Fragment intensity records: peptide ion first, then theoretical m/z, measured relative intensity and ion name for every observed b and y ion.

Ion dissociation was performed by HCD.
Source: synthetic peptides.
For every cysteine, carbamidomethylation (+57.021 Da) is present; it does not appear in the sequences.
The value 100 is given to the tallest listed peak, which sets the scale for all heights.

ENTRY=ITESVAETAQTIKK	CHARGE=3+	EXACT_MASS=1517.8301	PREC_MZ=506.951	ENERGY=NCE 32
m/z, Relative intensity %, Annotation
147.113, 18, y1
215.139, 43, b2
245.173, 1, y4 2+
275.208, 26, y2
344.182, 1, b3
344.721, 3, y6 2+
388.292, 9, y3
395.245, 8, y7 2+
431.214, 2, b4
459.766, 6, y8 2+
489.340, 19, y4
495.285, 39, y9 2+
530.282, 2, b5
544.819, 24, y10 2+
588.335, 51, y11 2+
617.398, 19, y5
652.856, 46, y12 2+
688.435, 36, y6
703.380, 71, y13 2+
730.362, 1, b7
789.483, 66, y7
918.525, 58, y8
989.563, 100, y9
1088.631, 16, y10
1175.663, 27, y11

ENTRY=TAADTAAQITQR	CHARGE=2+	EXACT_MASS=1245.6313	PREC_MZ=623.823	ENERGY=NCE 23
m/z, Relative intensity %, Annotation
173.092, 81, b2
175.119, 17, y1
244.129, 37, b3
303.178, 24, y2
358.706, 1, y6 2+
359.156, 51, b4
394.225, 1, y7 2+
404.225, 75, y3
444.749, 7, y8 2+
460.204, 35, b5
502.262, 5, y9 2+
517.309, 47, y4
531.241, 43, b6
537.781, 51, y10 2+
573.299, 8, y11 2+
602.278, 21, b7
645.368, 60, y5
716.405, 100, y6
730.337, 15, b8
787.442, 60, y7
843.421, 17, b9
888.490, 38, y8
944.468, 4, b10
1003.517, 37, y9
1072.527, 3, b11
1074.554, 41, y10
1145.591, 1, y11

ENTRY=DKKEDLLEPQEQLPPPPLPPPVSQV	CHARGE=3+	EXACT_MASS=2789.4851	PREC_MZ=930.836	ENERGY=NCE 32
m/z, Relative intensity %, Annotation
118.086, 7, y1
244.129, 3, b2
246.145, 34, y2
333.177, 52, y3
432.245, 2, y4
486.256, 4, b8 2+
501.267, 4, b4
529.298, 17, y5
598.812, 2, b10 2+
616.294, 6, b5
626.351, 40, y6
663.333, 6, b11 2+
723.404, 100, y7
727.362, 15, b12 2+
729.378, 10, b6
783.904, 30, b13 2+
832.430, 12, b14 2+
842.462, 18, b7
880.957, 9, b15 2+
929.483, 13, b16 2+
971.504, 49, b8
978.010, 10, b17 2+
1030.593, 9, y10
1034.552, 76, b18 2+
1068.557, 6, b9
1083.078, 7, b19 2+
1127.646, 6, y11
1131.604, 3, b20 2+
1196.616, 3, b10
1224.699, 14, y12
1229.665, 5, b22 2+
1273.181, 3, b23 2+
1274.189, 2, y23 2+
1325.658, 2, b11
1566.801, 2, b13

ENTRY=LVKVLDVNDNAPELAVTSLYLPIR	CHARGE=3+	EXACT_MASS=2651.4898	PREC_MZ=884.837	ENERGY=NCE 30
m/z, Relative intensity %, Annotation
175.119, 17, y1
213.160, 6, b2
288.203, 2, y2
341.255, 8, b3
385.256, 56, y3
440.323, 9, b4
498.340, 32, y4
498.790, 3, b9 2+
553.407, 8, b5
555.811, 2, b10 2+
591.330, 10, b11 2+
661.403, 67, y5
668.434, 8, b6
704.378, 8, b13 2+
736.430, 9, y13 2+
760.920, 5, b14 2+
767.503, 9, b7
774.487, 32, y6
796.438, 10, b15 2+
845.972, 3, b16 2+
861.519, 52, y7
896.496, 4, b17 2+
962.567, 100, y8
996.554, 7, b19 2+
1061.635, 45, y9
1110.615, 4, b10
1132.672, 32, y10
1181.652, 43, b11
1245.757, 8, y11
1374.799, 5, y12
1407.748, 6, b13
1471.852, 19, y13
1591.869, 3, b15

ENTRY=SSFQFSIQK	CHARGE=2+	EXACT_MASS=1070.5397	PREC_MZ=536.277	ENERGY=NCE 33
m/z, Relative intensity %, Annotation
147.113, 20, y1
175.071, 23, b2
275.171, 34, y2
322.140, 3, b3
375.711, 2, y6 2+
388.255, 20, y3
449.245, 5, y7 2+
450.198, 4, b4
475.287, 47, y4
597.267, 2, b5
622.356, 100, y5
750.414, 44, y6
897.483, 29, y7
984.515, 5, y8

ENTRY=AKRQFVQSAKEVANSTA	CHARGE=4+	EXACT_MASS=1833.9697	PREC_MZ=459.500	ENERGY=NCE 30
m/z, Relative intensity %, Annotation
191.103, 68, y2
200.139, 8, b2
278.135, 5, y3
316.187, 11, b5 2+
356.240, 7, b3
365.722, 58, b6 2+
425.239, 25, b11 3+
429.751, 40, b7 2+
458.261, 100, b12 3+
473.267, 43, b8 2+
481.940, 66, b13 3+
484.299, 9, b4
508.785, 47, b9 2+
519.955, 48, b14 3+
548.965, 24, b15 3+
572.833, 25, b10 2+
602.812, 63, y12 2+
631.367, 22, b5
637.354, 100, b11 2+
686.888, 38, b12 2+
722.407, 63, b13 2+
730.436, 34, b6
779.428, 41, b14 2+
858.494, 16, b7
1016.564, 17, b9